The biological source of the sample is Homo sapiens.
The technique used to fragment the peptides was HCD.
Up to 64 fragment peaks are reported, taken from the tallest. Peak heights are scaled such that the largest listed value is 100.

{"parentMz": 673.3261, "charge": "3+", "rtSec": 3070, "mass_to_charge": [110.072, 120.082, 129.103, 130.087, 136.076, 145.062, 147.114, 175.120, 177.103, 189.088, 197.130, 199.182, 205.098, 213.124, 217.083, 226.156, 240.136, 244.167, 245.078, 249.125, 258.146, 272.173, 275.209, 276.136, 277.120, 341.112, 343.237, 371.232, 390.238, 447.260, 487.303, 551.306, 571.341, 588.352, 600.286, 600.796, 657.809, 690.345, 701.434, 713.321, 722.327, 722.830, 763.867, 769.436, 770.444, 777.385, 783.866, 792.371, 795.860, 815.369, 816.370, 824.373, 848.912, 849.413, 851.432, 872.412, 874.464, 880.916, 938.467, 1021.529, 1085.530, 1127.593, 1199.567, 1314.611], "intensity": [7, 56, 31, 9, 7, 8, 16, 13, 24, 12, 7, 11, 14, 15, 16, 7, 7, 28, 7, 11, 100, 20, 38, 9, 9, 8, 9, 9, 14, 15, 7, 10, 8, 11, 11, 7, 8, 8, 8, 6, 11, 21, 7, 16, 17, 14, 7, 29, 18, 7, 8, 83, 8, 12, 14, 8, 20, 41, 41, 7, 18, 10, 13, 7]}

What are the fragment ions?
y1+ +K 147.114, y2+ +K 275.209, y3+ +D 390.238, y7+ 851.432, y8+ +S 938.467, y9+ +F 1085.530, y10+ +N 1199.567, y10++ 600.286, y11+ +D 1314.611, y11++ 657.809, y12++ +E 722.327, y13++ +F 795.860, y14++ +G 824.373, y15++ +L 880.916, b2+ +SG 145.062, b3+ +L 258.146, b4+ +L 371.232, y1-H2O+ 129.103, y1-NH3+ 130.087, y8-CH4SO+ 874.464, y12-H2O++ 713.321, y13-CH4SO++ 763.867, y14-CH4SO++ 792.371, y14-H2O++ 815.369, y15-CH4SO++ 848.912, y15-NH3++ 872.412, b3-H2O+ 240.136, a4+ 343.237, int(GF-CO) 177.103, int(GF) 205.098, int(ED-CO) 217.083, int(ED) 245.078, int(FE-CO) 249.125, int(FE) 277.120, immonium F 120.082, y15-CH4SO++ isotope 849.413

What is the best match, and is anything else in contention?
{"SGLLGFEDNFSSM(+15.99)NLDKK": "99%"}